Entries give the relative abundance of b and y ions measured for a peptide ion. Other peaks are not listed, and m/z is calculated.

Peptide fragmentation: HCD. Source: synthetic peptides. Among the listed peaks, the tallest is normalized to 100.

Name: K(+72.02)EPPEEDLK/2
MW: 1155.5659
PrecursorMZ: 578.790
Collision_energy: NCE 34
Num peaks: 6
147.113 53 y1
260.197 100 y2
330.166 16 b2
375.224 68 y3
427.219 4 b3
504.266 48 y4

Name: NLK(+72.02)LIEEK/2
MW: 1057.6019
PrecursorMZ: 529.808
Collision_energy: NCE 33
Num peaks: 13
147.113 22 y1
228.134 17 b2
276.155 32 y2
405.198 28 y3
416.245 5 y6++
428.250 43 b3
472.787 9 y7++
518.282 38 y4
541.334 6 b4
631.366 71 y5
831.482 100 y6
912.504 1 b7
944.566 7 y7

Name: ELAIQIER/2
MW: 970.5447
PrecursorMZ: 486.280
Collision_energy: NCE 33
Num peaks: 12
175.119 33 y1
243.134 22 b2
273.156 2 y4++
304.162 14 y2
314.171 10 b3
329.698 5 y5++
417.246 37 y3
545.304 100 y4
555.314 1 b5
658.388 50 y5
729.425 91 y6
842.509 3 y7

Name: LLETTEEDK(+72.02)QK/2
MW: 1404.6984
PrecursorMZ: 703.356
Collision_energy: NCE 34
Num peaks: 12
147.113 49 y1
227.175 88 b2
275.171 17 y2
356.218 16 b3
475.287 35 y3
590.314 42 y4
719.357 45 y5
848.400 42 y6
949.447 54 y7
1050.495 85 y8
1179.538 100 y9
1292.622 9 y10